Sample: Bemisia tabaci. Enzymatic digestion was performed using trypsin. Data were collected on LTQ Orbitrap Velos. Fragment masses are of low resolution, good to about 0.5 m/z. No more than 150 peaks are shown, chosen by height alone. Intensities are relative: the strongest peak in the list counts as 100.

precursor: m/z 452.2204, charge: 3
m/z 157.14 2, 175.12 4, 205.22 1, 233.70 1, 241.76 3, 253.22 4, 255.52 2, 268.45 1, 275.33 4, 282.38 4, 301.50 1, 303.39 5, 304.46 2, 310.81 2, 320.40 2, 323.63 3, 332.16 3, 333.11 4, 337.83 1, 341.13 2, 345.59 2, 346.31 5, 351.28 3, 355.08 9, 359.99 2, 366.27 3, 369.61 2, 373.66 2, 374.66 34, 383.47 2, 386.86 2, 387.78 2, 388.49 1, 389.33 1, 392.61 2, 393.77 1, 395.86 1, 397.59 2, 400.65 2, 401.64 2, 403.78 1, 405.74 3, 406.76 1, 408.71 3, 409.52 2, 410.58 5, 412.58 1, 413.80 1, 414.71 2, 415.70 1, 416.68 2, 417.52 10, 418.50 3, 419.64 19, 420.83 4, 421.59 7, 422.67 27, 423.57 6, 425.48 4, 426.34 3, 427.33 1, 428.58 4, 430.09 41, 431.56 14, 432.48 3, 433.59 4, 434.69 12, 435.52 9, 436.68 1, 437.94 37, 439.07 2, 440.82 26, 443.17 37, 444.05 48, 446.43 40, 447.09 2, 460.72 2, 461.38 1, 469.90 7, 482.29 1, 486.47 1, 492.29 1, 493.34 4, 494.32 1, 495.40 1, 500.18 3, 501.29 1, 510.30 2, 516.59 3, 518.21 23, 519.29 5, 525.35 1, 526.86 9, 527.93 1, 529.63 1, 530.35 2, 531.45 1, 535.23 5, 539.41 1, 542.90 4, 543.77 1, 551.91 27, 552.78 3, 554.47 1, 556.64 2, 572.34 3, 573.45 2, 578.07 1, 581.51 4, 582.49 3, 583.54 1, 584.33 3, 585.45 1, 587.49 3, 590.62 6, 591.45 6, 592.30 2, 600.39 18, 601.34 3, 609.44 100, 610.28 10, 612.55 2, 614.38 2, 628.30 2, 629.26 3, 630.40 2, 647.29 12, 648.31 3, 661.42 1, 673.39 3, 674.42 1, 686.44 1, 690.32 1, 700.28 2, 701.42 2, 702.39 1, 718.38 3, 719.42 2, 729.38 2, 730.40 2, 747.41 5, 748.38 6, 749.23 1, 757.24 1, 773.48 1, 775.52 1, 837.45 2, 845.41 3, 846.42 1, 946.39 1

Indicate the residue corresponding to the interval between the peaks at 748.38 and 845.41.
Measured gap 97.03 versus residue mass 97.05: a match to proline (P).

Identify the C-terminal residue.
Residue: arginine (R).

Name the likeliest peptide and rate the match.
HDRTPTETNQR
How sure: very strong, 99%

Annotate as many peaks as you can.
y1	175.12
y4	518.21
y5	647.29
y6	748.38
y6^2	374.66
y7	845.41
y9^2	551.91
y10^2	609.44
b2	253.22
b6^2	355.08
b7^2	419.64
b9^2	526.86
y10-H2O^2	600.39
precursor-H2O^3	446.43
y4 iso1	519.29
y5 iso1	648.31
y6 iso1	749.23
y7 iso1	846.42

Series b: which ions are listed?
b2, b6, b7 and b9.